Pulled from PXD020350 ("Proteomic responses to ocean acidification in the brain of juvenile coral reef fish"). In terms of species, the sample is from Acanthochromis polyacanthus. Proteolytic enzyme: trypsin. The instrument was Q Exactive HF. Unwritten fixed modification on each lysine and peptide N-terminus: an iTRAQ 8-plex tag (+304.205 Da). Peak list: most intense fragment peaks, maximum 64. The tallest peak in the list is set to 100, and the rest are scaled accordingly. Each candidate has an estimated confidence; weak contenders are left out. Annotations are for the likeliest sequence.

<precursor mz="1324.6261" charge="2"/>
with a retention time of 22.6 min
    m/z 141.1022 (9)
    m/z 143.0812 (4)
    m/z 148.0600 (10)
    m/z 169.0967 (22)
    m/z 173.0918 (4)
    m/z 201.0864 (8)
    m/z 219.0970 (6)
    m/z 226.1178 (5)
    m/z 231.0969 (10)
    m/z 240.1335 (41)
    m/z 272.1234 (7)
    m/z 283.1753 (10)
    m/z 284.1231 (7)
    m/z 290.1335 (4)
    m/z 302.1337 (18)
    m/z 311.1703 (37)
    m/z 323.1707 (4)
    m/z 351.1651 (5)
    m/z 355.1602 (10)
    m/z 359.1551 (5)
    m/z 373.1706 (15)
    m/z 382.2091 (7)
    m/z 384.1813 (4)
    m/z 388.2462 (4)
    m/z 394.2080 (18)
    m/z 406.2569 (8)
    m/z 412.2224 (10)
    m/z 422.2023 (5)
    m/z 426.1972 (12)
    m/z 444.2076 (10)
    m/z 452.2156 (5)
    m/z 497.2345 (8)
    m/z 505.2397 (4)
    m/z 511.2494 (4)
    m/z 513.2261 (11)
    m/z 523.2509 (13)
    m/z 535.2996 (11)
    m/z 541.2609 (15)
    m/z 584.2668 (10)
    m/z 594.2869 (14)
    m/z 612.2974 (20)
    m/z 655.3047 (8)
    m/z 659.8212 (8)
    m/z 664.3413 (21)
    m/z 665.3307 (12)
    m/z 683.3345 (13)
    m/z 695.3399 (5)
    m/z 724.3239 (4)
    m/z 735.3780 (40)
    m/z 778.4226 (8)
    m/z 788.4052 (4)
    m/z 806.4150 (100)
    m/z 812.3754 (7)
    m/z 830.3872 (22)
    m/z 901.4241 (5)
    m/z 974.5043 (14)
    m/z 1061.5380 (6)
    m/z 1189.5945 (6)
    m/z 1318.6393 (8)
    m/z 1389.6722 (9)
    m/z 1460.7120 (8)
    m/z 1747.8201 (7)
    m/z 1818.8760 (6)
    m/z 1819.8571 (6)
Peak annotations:
ion	m/z
int. AP-CO	141.10
int. AA	143.08
y1+	148.06
int. AP	169.10
int. AT	173.09
y2-H2O+	201.09
y2+	219.10
int. TE	231.10
int. AAP	240.13
y3-H2O+	272.12
int. ATE-H2O	284.12
y3+	290.13
int. ATE	302.13
int. AAPA	311.17
int. EAAS	359.16
int. AATE	373.17
b1+	406.26
int. PASQE	513.23
b2+	535.30
int. PAAATE	541.26
int. PASQEA	584.27
b3+	664.34
b4+	735.38
a5+	778.42
b5-H2O+	788.41
b5+	806.42
y9-H2O+	812.38
y9+	830.39
y10+	901.42
b7+	974.50
b8+	1061.54
b9+	1189.59
b10+	1318.64
b11+	1389.67
b12+	1460.71
b15+	1747.82
b16+	1818.88
Suggested sequence: TEEAAPASQEAASAEAPAAATEAAE
Confidence in the match: 0.99
Formula: C102[13C]7H174N29[15N]O46; Mass error: -1.0 ppm; Bonds covered: 16 of 24; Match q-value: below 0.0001; Observed mass: 2647.238 Da